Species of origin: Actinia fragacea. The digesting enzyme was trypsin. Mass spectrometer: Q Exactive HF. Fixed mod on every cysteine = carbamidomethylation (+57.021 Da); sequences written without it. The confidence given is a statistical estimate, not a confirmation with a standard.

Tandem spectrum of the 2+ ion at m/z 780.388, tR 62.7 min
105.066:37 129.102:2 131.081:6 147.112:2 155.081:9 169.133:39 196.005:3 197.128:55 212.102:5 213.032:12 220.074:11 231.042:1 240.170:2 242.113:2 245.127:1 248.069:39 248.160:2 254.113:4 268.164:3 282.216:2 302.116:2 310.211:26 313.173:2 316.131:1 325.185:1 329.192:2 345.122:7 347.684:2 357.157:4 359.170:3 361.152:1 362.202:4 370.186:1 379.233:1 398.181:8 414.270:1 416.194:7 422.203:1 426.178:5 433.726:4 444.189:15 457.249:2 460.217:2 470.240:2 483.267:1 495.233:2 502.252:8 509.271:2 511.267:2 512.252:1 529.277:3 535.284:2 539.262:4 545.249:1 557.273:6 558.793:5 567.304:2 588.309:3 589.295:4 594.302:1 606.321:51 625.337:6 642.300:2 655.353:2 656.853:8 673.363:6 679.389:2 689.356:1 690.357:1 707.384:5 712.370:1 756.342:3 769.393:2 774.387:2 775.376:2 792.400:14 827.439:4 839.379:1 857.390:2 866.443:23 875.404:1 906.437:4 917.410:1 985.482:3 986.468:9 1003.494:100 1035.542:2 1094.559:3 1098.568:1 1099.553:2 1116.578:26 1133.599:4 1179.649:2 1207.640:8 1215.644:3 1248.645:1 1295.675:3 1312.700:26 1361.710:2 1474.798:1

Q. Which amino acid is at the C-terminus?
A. Lysine, i.e. K.

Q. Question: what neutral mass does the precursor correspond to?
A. It comes to 1558.761 Da, via (m/z − 1.00728) × 2.

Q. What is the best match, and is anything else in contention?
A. SCPVLPNWPFNTK
Certainty: secure

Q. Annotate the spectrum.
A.
y8 1003.494
internal PV 197.128
y5 606.321
internal PV-CO 169.133
b2 248.069
internal PVL 310.211
y9 1116.578
y11 1312.700
b4 444.189
y6 792.400
a2 220.074
y8-NH3 986.468
internal PNW 398.181
y11++ 656.853
y8++ 502.252
a4 416.194
b3 345.122
b5 557.273
y9++ 558.793
internal PN 212.102
b4-H2O 426.178
internal PVLPNW 707.384
y3 362.202
y7 906.437
b5-H2O 539.262
y5-NH3 589.295
internal CPV 357.157
a5 529.277
y8-H2O 985.482
y10 1215.644
internal PFN 359.170
y5-H2O 588.309
internal PNWPFN 756.342
y11-NH3 1295.675
y2 248.160
internal PFNT 460.217
y1 147.112
internal PNWPF 642.300
y9-NH3 1099.553
y4 509.271
y1-H2O 129.102
y6-NH3 775.376
internal CPVL 470.240
y6-H2O 774.387
internal LPNW 511.267
internal PNWP 495.233
y9-H2O 1098.568
internal PF 245.127
internal LPN 325.185
internal NWPF 545.249

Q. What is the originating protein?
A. Uncharacterized protein LOC116290938 (LOC116290938, A0A6P8HMQ5, Actinia tenebrosa), residues 93 to 105 (shared; other genes: 1).

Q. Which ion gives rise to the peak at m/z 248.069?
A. The m/z 248.069 peak is b2, meaning the first 2 residues (SC), charge 1+.

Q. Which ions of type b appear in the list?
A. b2, b3, b4 and b5.